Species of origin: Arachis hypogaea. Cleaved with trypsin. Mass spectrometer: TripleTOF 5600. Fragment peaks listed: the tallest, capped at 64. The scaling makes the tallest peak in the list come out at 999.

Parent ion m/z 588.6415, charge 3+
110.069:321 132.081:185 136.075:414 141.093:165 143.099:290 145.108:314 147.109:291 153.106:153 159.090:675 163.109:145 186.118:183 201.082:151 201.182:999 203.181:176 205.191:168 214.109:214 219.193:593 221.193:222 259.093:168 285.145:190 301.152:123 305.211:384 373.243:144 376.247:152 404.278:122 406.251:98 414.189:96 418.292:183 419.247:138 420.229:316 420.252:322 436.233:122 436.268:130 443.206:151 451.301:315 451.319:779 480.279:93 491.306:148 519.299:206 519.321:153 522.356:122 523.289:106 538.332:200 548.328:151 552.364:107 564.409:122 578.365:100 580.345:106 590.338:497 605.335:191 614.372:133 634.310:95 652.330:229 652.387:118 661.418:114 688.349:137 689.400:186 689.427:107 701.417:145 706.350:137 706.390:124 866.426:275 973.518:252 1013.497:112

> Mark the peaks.
451.319 -> y1 +K(itraq8), 523.289 -> b2 +(itraq8)-MS, 652.330 -> b3 +E, 866.426 -> b5 +VD, 1013.497 -> b6 +F, 159.090 -> W immonium, 305.211 -> cleaved tag

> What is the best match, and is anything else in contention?
(itraq8)-MSEVDFWNK(itraq8)
Conf.: 98%

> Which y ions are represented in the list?
y1.